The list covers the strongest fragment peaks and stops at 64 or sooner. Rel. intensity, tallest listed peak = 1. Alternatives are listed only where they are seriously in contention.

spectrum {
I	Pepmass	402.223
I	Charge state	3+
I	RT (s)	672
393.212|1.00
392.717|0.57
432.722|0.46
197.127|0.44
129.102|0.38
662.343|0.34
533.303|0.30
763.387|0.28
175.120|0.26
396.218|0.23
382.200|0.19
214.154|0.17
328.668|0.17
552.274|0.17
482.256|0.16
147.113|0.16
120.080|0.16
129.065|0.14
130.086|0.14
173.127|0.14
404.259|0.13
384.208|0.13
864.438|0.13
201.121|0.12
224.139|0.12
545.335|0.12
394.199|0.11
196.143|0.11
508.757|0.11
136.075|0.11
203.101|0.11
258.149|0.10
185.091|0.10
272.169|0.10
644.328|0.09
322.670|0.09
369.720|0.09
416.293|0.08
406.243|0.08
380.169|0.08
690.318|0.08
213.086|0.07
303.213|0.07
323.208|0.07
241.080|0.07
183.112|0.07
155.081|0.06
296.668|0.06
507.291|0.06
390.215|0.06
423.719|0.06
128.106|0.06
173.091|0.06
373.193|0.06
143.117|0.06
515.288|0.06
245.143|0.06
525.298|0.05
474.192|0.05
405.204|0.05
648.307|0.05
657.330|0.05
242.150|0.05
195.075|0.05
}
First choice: QIVTTEETRK
P(correct): 99%
Modified residues: none
Chemical formula: C50H89N15O19
Explained intensity: 41%
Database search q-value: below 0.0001
Precursor neutral mass: 1203.647 Da
Peak annotations: [(147.113, "y1"), (303.213, "y2"), (404.259, "y3"), (533.303, "y4"), (662.343, "y5"), (763.387, "y6"), (382.200, "y6²⁺"), (864.438, "y7"), (432.722, "y7²⁺"), (482.256, "y8²⁺"), (242.150, "b2"), (129.102, "y1-H2O"), (130.086, "y1-NH3"), (515.288, "y4-H2O"), (258.149, "y4-H2O²⁺"), (644.328, "y5-H2O"), (322.670, "y5-H2O²⁺"), (373.193, "y6-H2O²⁺"), (423.719, "y7-H2O²⁺"), (224.139, "b2-H2O"), (323.208, "b3-H2O"), (525.298, "b5-H2O"), (214.154, "a2"), (396.218, "precursor-H2O³⁺")]

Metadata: Species sampled: Caenorhabditis elegans. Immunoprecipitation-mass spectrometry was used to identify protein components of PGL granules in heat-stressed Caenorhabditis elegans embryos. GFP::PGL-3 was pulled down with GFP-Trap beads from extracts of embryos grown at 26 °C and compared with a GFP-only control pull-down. Sample details: material: embryos; treatment: heat stress (26 °C); extract: GFP-Trap immunoprecipitation. Enzymatic digestion was performed using trypsin. Spectra were recorded on Orbitrap Exploris 480 using HCD fragmentation.